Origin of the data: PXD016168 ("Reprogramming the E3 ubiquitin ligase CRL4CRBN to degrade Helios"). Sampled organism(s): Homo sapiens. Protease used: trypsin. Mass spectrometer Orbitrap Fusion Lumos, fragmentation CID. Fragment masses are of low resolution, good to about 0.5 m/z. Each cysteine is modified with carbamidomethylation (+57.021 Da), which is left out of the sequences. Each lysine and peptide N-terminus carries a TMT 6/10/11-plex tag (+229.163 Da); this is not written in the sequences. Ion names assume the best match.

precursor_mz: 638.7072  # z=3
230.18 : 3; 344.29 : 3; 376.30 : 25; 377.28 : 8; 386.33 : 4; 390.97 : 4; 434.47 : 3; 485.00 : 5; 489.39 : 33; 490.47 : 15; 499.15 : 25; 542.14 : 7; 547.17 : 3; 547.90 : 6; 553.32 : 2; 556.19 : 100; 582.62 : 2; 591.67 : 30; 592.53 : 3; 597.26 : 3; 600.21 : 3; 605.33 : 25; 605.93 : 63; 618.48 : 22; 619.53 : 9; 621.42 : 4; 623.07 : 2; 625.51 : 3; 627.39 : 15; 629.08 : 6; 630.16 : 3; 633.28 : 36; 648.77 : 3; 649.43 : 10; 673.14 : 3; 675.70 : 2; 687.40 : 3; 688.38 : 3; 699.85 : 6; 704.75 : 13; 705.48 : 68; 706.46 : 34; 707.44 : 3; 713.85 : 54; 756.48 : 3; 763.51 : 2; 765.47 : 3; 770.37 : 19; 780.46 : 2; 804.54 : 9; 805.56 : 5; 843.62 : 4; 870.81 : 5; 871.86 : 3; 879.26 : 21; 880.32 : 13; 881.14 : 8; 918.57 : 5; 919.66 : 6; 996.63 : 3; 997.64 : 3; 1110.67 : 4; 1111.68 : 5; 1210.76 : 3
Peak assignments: 376.30 y1 +K, 489.39 y2 +L, 618.48 y3 +E, 705.48 y4 +S, 804.54 y5 +V, 918.57 y6 +N, 673.14 y10^2+, 386.33 b1 +R, 780.46 b5, 434.47 b6^2+ +S, 996.63 b7 +E, 499.15 b7^2+, 1110.67 b8 +N, 556.19 b8^2+, 605.33 b9^2+ +V, 713.85 b11^2+ +SE, 770.37 b12^2+ +L, 553.32 b3-NH3, 763.51 b5-NH3, 704.75 b11-H2O^2+ or b11-NH3^2+, 377.28 y1 isotope, 619.53 y3 isotope, 706.46 y4 isotope, 805.56 y5 isotope
Leading candidate: RPSPLSENVSELK (confidence 99%)
Modifications: only the fixed ones | Formula: C78[13C]8H146N20[15N]2O26 | Calculated monoisotopic mass: 1913.0988 Da | Matched intensity: 60% | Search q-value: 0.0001 | Source protein: Cell division cycle-associated protein 3 (CDCA3, Q99618) | Neutral mass: 1913.100 Da